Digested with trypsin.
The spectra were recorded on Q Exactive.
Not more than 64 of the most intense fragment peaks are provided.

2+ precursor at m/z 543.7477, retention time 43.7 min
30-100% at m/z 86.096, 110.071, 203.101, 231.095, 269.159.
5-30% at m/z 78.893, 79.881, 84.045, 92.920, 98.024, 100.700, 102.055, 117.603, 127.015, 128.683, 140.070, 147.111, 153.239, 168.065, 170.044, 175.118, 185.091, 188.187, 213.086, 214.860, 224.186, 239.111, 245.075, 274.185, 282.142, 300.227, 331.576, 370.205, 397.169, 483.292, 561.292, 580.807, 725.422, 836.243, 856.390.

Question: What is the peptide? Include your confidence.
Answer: TEEDELTHI, very high

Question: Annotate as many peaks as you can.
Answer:
84.045 → Imm-E-H2O
86.096 → Imm-L/I
102.055 → Imm-E
110.071 → Imm-H
203.101 → a2
213.086 → b2-H2O
231.095 → b2
239.111 → int(TH)
245.075 → int(ED)
269.159 → y2
370.205 → y3
483.292 → y4
856.390 → y7

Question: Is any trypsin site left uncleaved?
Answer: No missed sites.

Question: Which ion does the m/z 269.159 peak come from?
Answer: m/z: 269.159 | Ion: y2 | Description: the last 2 residues (HI), charge 1+

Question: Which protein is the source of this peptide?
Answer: Uncharacterized protein (NITMOv2_3871, A0A0K2GH16), residues 229 to 237.

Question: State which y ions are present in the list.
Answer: y2, y3, y4 and y7.